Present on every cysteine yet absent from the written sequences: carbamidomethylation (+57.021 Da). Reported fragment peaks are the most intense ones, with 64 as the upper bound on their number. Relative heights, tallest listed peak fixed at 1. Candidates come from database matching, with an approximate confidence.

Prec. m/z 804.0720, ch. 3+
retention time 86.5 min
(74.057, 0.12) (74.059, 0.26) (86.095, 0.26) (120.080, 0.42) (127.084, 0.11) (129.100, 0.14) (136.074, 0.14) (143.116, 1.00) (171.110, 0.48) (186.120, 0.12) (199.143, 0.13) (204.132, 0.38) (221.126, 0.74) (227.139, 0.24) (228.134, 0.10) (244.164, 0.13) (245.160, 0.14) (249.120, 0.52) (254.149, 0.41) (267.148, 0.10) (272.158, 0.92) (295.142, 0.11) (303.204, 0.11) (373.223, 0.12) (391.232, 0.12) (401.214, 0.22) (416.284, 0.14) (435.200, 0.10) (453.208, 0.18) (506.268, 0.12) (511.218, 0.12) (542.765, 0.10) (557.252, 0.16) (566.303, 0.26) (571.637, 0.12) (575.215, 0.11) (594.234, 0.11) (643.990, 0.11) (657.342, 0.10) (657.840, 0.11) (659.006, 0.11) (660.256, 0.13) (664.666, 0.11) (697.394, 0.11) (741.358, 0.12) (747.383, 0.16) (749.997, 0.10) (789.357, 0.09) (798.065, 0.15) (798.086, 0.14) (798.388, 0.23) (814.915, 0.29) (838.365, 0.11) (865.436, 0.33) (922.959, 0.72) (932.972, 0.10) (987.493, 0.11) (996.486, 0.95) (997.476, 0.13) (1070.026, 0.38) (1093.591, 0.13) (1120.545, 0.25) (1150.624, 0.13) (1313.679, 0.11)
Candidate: GITFFDTSDIYGPHTNEVLVGK (99%)
Error: +3.7 ppm; Matched intensity: 74%; Cleavages seen: 13 of 21; Neutral mass: 2409.194 Da; Residues whose order the peaks leave open: G1-I2, S8-I10, P13-V18
Ion assignments: {"a2+": 143.116, "y18++": 996.486, "b3+": 272.158, "int TF-CO": 221.126, "y17++": 922.959, "int TF": 249.120, "b2+": 171.110, "imm(F)": 120.080, "b3-H2O+": 254.149, "y19++": 1070.026, "y2+": 204.132, "y16++": 865.436, "y15++": 814.915, "imm(L/I)": 86.095, "y1++": 74.059, "b5+": 566.303, "y20++": 1120.545, "parent-NH3+++": 798.388, "b4-H2O+": 401.214, "parent-H2O+++": 798.065, "imm(Y)": 136.074, "y4+": 416.284, "y11+": 1150.624, "y10+": 1093.591, "a3+": 244.164, "int TFFD": 511.218, "y18-H2O++": 987.493, "y12+": 1313.679, "int FF": 295.142, "y12++ 13C": 657.840, "y3+": 303.204, "int FF-CO": 267.148, "y12++": 657.342}

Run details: The sample was prepared from Morus alba. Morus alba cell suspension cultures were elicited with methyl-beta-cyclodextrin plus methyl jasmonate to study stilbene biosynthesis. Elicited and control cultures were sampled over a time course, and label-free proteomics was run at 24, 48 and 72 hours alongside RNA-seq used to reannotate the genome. Sample details: material: suspension culture cells; extract: total protein, phenol extraction, tryptic digest. Digestion: trypsin. Recorded with CID fragmentation (instrument: 6550 iFunnel Q-TOF LC/MS).